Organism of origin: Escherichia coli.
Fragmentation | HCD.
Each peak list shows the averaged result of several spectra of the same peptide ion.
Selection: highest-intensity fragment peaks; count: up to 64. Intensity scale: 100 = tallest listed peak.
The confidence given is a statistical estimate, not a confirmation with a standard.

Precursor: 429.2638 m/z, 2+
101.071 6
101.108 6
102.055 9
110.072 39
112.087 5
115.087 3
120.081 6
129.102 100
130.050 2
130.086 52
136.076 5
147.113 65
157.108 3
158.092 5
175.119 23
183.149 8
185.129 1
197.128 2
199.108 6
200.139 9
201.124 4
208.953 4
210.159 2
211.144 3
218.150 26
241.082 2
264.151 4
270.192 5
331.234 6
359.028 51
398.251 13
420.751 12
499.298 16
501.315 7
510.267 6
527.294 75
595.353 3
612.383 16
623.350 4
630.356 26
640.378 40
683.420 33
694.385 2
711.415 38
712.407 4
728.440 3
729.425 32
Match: RLQELAK
Est. probability: 0.80
Close rivals: RIQELAK [0.20]
Ions assigned (first sequence): 147.113 [y1], 218.150 [y2], 331.234 [y3], 270.192 [b2], 398.251 [b3], 527.294 [b4], 264.151 [b4^2], 640.378 [b5], 711.415 [b6], 129.102 [y1-H2O], 130.086 [y1-NH3], 200.139 [y2-H2O], 201.124 [y2-NH3], 510.267 [b4-NH3], 623.350 [b5-NH3], 694.385 [b6-NH3], 499.298 [a4], 612.383 [a5], 683.420 [a6], 420.751 [p-NH3^2], 185.129 [int LA], 101.071 [immonium Q], 101.108 [immonium K], 102.055 [immonium E], 112.087 [immonium R-NH3], 712.407 [b6 iso1]